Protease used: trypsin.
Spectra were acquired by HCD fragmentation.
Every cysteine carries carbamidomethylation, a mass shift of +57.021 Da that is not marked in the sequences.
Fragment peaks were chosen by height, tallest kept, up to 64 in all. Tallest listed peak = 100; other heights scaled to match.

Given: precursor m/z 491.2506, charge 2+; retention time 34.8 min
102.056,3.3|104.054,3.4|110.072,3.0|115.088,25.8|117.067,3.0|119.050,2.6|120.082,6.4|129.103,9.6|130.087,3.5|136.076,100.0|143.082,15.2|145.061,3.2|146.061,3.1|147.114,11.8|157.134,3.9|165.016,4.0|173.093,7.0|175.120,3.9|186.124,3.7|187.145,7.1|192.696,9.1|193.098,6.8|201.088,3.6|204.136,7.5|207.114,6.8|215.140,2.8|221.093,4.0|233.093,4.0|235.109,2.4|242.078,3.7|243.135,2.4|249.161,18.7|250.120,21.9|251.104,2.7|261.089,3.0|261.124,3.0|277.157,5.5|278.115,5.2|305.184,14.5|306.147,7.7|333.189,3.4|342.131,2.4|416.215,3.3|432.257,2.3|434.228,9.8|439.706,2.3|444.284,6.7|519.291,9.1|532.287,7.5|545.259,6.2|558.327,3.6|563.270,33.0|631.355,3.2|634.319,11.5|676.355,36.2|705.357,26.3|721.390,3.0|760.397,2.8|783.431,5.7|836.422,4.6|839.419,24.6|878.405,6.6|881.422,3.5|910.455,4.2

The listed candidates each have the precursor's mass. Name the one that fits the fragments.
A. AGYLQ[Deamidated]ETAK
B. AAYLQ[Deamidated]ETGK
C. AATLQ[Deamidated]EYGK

B

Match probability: 99%
Marked peaks: 102.056 is immonium E, 115.088 is a2, 129.103 is y1-H2O, 130.087 is y1-NH3, 136.076 is immonium Y, 143.082 is b2, 147.114 is y1, 186.124 is y2-H2O, 204.136 is y2, 207.114 is int AY-CO, 215.140 is int LQ[Deamidated]-CO, 235.109 is int AY, 243.135 is int LQ[Deamidated], 249.161 is int YL-CO, 277.157 is int YL, 305.184 is y3, 306.147 is b3, 416.215 is y4-H2O, 434.228 is y4, 545.259 is y5-H2O, 563.270 is y5, 676.355 is y6, 839.419 is y7, 910.455 is y8